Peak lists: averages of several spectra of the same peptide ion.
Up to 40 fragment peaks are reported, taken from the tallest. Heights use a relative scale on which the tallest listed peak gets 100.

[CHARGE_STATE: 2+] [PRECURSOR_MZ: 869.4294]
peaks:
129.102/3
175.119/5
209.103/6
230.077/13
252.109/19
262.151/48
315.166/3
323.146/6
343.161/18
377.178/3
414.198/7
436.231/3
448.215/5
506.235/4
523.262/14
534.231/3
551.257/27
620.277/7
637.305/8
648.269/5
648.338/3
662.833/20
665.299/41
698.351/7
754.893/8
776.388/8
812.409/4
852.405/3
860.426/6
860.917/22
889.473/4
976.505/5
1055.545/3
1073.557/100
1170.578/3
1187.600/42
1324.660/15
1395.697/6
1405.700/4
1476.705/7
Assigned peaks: 175.119 -> y_1+, 262.151 -> y_2+, 377.178 -> y_3+, 448.215 -> y_4+, 776.388 -> y_7+, 889.473 -> y_8+, 976.505 -> y_9+, 1073.557 -> y_10+, 1187.600 -> y_11+, 1324.660 -> y_12+, 662.833 -> y_12++, 1395.697 -> y_13+, 698.351 -> y_13++, 754.893 -> y_14++, 812.409 -> y_15++, 230.077 -> b_2+, 343.161 -> b_3+, 414.198 -> b_4+, 551.257 -> b_5+, 665.299 -> b_6+, 1476.705 -> b_14+, 436.231 -> y_8-H2O++, 1055.545 -> y_10-H2O+, 1170.578 -> y_11-NH3+, 534.231 -> b_5-NH3+, 648.269 -> b_6-NH3+, 315.166 -> a_3+, 523.262 -> a_5+, 637.305 -> a_6+, 860.426 -> precursor-H2O++, 860.917 -> precursor-NH3++, 209.103 -> internal-AH, 252.109 -> internal-HN, 323.146 -> internal-AHN
ID: NDLAHNPSIQSIADSR 0.99
Molecular formula: C71H116N24O27 | Monoisotopic mass: 1736.8442 Da | Bond coverage: 13 of 15 | Order not shown by the fragments: Q10-I12

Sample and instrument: The biological material was derived from Escherichia coli. Ion dissociation was performed by HCD.